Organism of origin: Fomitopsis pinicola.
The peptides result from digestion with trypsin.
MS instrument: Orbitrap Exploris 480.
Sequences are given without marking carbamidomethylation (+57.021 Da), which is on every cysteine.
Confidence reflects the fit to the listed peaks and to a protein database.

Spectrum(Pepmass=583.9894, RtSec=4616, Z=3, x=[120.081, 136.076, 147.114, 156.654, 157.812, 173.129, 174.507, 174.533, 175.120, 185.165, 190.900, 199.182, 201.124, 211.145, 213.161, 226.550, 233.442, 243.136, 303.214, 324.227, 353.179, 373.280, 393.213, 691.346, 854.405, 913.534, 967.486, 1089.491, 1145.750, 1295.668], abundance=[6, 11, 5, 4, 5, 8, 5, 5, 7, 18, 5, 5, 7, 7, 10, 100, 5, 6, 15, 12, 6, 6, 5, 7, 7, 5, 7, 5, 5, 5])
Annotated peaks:
m/z 175.12: y1 +R
m/z 303.21: y2 +K
m/z 691.35: y5 +WSD
m/z 854.41: y6 +Y
m/z 967.49: y7 +L
m/z 213.16: b2 +VL
m/z 185.17: a2
m/z 136.08: imm(Y)
Likeliest peptide: VLTVLEQLYWSDKR (90%)
Molecular formula: C81H128N20O23; Calculated mass: 1748.9461 Da; Precursor mass error: +0.1 ppm; Intensity explained: 27%; Bond coverage: 6 of 13; Observed mass: 1748.946 Da